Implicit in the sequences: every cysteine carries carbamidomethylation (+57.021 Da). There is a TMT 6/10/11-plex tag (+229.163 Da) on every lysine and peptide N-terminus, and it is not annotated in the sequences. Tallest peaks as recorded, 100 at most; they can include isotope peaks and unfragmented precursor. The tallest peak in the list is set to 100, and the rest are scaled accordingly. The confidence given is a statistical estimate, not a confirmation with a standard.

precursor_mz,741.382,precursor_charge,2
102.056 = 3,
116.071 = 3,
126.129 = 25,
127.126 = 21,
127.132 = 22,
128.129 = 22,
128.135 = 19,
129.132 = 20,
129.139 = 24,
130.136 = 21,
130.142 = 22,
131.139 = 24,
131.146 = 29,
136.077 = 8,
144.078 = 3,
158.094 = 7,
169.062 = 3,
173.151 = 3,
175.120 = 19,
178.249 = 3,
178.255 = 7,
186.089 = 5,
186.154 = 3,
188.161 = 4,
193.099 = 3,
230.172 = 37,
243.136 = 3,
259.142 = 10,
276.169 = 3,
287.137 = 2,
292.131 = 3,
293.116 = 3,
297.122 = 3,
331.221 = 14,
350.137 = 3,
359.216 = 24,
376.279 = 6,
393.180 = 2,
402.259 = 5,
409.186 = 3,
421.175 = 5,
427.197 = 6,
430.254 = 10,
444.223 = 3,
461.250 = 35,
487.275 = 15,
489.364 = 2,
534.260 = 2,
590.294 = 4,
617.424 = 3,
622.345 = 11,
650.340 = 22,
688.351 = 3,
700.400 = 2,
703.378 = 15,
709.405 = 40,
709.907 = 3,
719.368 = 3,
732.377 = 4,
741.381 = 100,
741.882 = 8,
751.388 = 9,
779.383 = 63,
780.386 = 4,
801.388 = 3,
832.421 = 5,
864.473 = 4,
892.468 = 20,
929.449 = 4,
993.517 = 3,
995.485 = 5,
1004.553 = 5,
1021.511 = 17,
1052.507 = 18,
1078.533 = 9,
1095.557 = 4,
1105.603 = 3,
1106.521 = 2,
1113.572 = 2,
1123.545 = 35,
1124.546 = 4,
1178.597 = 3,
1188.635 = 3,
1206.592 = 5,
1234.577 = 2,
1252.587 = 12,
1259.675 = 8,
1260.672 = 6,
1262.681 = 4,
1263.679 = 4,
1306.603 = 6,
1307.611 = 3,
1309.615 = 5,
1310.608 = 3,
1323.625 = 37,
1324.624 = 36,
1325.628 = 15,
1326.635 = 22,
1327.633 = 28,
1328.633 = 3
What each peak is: 175.120 y1+ +R | 276.169 y2+ +T | 461.250 y4+ +GQ | 590.294 y5+ +E | 703.378 y6+ +I | 832.421 y7+ +E | 995.485 y8+ +Y | 1052.507 y9+ +G | 1123.545 y10+ +A | 359.216 b1+ +E | 430.254 b2+ +A | 487.275 b3+ +G | 650.340 b4+ +Y | 779.383 b5+ +E | 892.468 b6+ +I | 1021.511 b7+ +E | 1078.533 b8+ +G | 1206.592 b9+ +Q | 158.094 y1-NH3+ | 259.142 y2-NH3+ | 444.223 y4-NH3+ | 287.137 y5-NH3++ | 1106.521 y10-NH3+ | 331.221 a1+ | 402.259 a2+ | 622.345 a4+ | 751.388 a5+ | 864.473 a6+ | 993.517 a7+ | 1178.597 a9+ | 732.377 parent-H2O++ | 741.381 parent++ | 186.089 int(GQ) | 243.136 int(EI) | 292.131 int(AGY) | 293.116 int(YE) | 350.137 int(GYE) | 421.175 int(AGYE) | 102.056 E immonium | 136.077 Y immonium | 230.172 whole tag | 126.129 reporter | 127.126 reporter | 127.132 reporter | 128.129 reporter | 128.135 reporter | 129.132 reporter | 129.139 reporter | 130.136 reporter | 130.142 reporter | 131.139 reporter | 131.146 reporter | 741.882 parent++ iso1 | 780.386 b5+ iso1 | 1124.546 y10+ iso1
Suggested sequence: EAGYEIEGQTR
Reliability: 0.99
Mods: only the fixed ones
Formula: C60[13C]4H101N16[15N]O23
Matched intensity: 72%
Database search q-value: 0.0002
Observed mass: 1480.749 Da

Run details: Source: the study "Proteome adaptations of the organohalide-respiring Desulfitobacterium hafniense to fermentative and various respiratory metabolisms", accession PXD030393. This one is from Desulfitobacterium hafniense DCB-2. Conditions of this sample: strain: DCB-2; material: cells; extract: OFF-Gel peptide fraction; fraction: 01. The protein sample was treated with trypsin for digestion. The instrument was Orbitrap Fusion Lumos, and the fragmentation method was HCD.